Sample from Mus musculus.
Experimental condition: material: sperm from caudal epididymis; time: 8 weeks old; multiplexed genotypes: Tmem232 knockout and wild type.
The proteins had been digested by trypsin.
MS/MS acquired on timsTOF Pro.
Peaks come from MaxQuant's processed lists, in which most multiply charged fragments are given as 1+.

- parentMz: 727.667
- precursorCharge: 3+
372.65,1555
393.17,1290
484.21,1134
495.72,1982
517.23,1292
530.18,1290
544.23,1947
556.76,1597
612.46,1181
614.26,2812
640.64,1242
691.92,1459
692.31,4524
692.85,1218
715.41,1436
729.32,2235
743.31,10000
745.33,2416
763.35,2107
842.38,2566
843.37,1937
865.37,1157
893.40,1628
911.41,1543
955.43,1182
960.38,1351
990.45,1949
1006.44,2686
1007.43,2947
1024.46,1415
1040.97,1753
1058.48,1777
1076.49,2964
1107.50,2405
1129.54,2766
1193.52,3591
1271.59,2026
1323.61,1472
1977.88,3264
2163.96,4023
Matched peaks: y6 at 692.31, b6 at 743.31, y7 at 763.35, b7 at 842.38, y8-NH3 at 893.40, y9-H2O at 1006.44, y9-NH3 at 1007.43, y9 at 1024.46, b9 at 1058.48, b11 at 1271.59
Potential peptides:
- NHYQAEVFS(-18.01)VNFAESEEAK, probability 0.30
Neutral mass: 2179.979 Da